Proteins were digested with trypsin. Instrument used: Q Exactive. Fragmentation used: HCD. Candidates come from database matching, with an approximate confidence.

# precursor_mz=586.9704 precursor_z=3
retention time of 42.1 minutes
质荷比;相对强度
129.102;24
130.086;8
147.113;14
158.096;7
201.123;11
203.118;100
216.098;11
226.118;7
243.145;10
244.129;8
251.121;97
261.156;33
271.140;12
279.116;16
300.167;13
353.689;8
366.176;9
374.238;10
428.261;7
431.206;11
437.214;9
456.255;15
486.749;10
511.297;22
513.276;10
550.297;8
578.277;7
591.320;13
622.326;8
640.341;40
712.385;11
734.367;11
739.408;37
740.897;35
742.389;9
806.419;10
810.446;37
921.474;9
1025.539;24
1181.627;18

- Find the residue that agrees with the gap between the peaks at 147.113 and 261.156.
  gap=114.043; residue=asparagine (N); residue mass=114.043

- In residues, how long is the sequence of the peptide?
  15 amino acid residues.

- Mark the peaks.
  147.113 [y1], 261.156 [y2], 374.238 [y3], 511.297 [y4], 640.341 [y5], 739.408 [y6], 810.446 [y7], 1025.539 [y9], 513.276 [y9^2], 1181.627 [y11], 591.320 [y11^2], 712.385 [y12^2], 740.897 [y13^2], 806.419 [y14^2], 279.116 [b2], 578.277 [b4], 734.367 [b6], 129.102 [y1-H2O], 130.086 [y1-NH3], 243.145 [y2-H2O], 244.129 [y2-NH3], 622.326 [y5-H2O], 921.474 [y8-NH3], 251.121 [a2], 216.098 [internal-SQ], 300.167 [internal-GK[GG]], 366.176 [internal-VEH], 431.206 [internal-MGK[GG]], 437.214 [internal-AVEH], 456.255 [internal-GK[GG]GV]

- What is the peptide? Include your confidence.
  FMGK[GG]GVSQAVEHINK
P(correct): 99%

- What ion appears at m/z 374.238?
  m/z 374.238 is y3: the last 3 residues (INK), charge 1+.

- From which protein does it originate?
  Alpha-enolase (Eno1, P17182), residues 57 to 71; the same sequence is also encoded elsewhere (other genes: 1).

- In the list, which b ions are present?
  b2, b4 and b6.